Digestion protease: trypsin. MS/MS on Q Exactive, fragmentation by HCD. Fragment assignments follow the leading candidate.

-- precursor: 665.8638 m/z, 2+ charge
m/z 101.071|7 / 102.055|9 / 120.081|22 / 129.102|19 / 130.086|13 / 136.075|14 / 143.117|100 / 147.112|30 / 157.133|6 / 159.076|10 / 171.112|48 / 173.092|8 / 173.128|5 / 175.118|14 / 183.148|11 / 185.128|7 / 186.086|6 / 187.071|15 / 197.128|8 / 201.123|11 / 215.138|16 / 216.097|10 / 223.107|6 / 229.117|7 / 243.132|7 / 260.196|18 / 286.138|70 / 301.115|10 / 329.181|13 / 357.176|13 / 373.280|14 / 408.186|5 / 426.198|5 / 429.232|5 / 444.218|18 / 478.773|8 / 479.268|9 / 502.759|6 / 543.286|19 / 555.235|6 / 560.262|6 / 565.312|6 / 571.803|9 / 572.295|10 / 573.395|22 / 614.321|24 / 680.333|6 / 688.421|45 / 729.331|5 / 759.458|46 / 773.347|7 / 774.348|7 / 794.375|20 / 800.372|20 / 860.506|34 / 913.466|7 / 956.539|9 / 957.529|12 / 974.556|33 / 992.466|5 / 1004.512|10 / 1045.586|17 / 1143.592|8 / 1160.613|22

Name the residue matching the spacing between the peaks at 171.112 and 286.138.
The step is 115.026; aspartate (D) has residue mass 115.027 and matches it.

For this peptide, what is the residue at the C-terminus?
The residue is lysine (K).

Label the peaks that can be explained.
147.112 is y1 | 260.196 is y2 | 373.280 is y3 | 573.395 is y5 | 688.421 is y6 | 759.458 is y7 | 860.506 is y8 | 974.556 is y9 | 1045.586 is y10 | 1160.613 is y11 | 171.112 is b2 | 286.138 is b3 | 357.176 is b4 | 129.102 is y1-H2O | 130.086 is y1-NH3 | 956.539 is y9-H2O | 957.529 is y9-NH3 | 478.773 is y9-H2O(2+) | 479.268 is y9-NH3(2+) | 1143.592 is y11-NH3 | 571.803 is y11-H2O(2+) | 572.295 is y11-NH3(2+) | 555.235 is b6-NH3 | 143.117 is a2 | 329.181 is a4 | 159.076 is int(DA-CO) | 173.092 is int(TA) | 173.128 is int(SI-CO) | 186.086 is int(AN) | 187.071 is int(DA) | 201.123 is int(SI) | 216.097 is int(NT) | 229.117 is int(ID) | 301.115 is int(DAN) | 429.232 is int(N[Deamidated]SIL)

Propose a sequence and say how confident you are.
GIDANTAN[Deamidated]SILIK, 0.99

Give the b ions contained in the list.
b2, b3 and b4.